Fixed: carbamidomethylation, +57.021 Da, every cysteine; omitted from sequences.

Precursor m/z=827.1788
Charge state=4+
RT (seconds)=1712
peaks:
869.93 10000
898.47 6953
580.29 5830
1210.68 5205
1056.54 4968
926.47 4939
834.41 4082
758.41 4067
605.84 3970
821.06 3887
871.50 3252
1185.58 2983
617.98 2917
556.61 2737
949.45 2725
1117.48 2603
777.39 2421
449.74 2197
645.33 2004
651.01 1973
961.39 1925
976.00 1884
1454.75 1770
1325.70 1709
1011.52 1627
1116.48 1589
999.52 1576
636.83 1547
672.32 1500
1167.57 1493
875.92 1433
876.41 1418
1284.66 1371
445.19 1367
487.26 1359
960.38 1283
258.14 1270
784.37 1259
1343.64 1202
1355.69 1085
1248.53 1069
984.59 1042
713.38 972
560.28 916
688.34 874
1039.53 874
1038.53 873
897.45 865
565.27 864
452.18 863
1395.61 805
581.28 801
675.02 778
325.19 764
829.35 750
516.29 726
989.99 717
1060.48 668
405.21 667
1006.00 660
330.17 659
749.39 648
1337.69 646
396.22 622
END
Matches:
1. TLANQEHHPESVPINALVAVEGTPLQEQQR, probability 90%
Mods: none | Molecular formula: C142H229N43O48 | Monoisotopic mass: 3304.6800 Da | Mass error: +1.8 ppm
Marked peaks: 325.19 int(PIN) | 396.22 int(PINA) | 449.74 y7++ | 556.61 b15+++ | 560.28 y4 | 580.29 b16+++ | 617.98 b17+++ | 651.01 b18+++ | 672.32 b12++ | 688.34 y5 | 777.39 b14++ | 834.41 b15++ | 869.93 b16++ | 898.47 y7 | 926.47 b17++ | 976.00 b18++ | 999.52 y8 | 1011.52 b19++ | 1038.53 y9-H2O | 1039.53 y9-H2O isotope | 1056.54 y9 | 1167.57 y10-H2O | 1185.58 y10 | 1284.66 y11 | 1337.69 y12-H2O | 1343.64 b12 | 1355.69 y12 | 1454.75 y13

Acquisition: The biological material was derived from Myxococcus xanthus. Digestion protease: trypsin. Acquisition: HCD on Orbitrap Exploris 480.